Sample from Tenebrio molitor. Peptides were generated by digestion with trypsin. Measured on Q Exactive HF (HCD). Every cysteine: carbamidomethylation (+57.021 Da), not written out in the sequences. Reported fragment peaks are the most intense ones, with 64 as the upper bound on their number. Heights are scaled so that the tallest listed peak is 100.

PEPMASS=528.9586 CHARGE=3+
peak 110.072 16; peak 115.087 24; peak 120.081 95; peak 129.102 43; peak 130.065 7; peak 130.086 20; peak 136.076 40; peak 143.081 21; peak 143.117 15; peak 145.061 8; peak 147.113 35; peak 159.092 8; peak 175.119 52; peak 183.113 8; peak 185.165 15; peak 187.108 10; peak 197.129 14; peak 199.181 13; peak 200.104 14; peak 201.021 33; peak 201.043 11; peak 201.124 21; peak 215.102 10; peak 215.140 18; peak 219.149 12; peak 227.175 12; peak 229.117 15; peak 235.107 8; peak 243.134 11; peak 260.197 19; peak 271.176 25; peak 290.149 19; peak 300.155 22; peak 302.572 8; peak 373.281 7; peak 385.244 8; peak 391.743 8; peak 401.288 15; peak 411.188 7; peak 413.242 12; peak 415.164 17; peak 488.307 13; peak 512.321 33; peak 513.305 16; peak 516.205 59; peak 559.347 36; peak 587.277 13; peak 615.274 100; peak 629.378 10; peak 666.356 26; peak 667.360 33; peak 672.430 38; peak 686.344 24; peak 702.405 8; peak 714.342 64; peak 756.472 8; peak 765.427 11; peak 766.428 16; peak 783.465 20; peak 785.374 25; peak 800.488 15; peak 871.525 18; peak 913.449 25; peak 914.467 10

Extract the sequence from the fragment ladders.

For the precursor at m/z 528.9586 in charge state 3+, the neutral mass is 1583.854 Da.

Reading the y ions from the C-terminus, with water plus a proton (19.018) as the start:
y1 147.113: +128.095 = K
y2 260.197: +113.084 = L/I
y3 373.281: +113.084 = L/I
y4 488.307: +115.026 = D
y5 559.347: +71.040 = A
y6 672.430: +113.083 = L/I
y7 800.488: +128.058 = Q
y8 871.525: +71.037 = A
Intact peptide (MH+) less the final y ion: 713.34 = a stretch that the mass alone does not identify

For the b series, read from the N-terminus and start from a proton (1.007):
b? 516.205: +515.198 = a stretch that the mass alone does not identify
b? 615.274: +99.069 = V
b? 714.342: +99.068 = V
b? 785.374: +71.032 = A

Sequence with mass gaps: (515.198 Da)VVAQLADLLK. Any L could be I.

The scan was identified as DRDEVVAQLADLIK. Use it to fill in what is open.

DRDE weighs 515.198, for the gap of 515.198.
Whole peptide: calculated 1583.852 Da, measured 1583.854.

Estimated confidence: confident, 99%
Peak identities: [(147.113, "y1"), (260.197, "y2"), (373.281, "y3"), (488.307, "y4"), (559.347, "y5"), (672.430, "y6"), (800.488, "y7"), (871.525, "y8"), (516.205, "b4"), (615.274, "b5"), (714.342, "b6"), (785.374, "b7"), (129.102, "y1-H2O"), (130.086, "y1-NH3"), (783.465, "y7-NH3"), (391.743, "y7-H2O++"), (587.277, "a5"), (686.344, "a6"), (300.155, "LAD internal"), (413.242, "LADL internal")]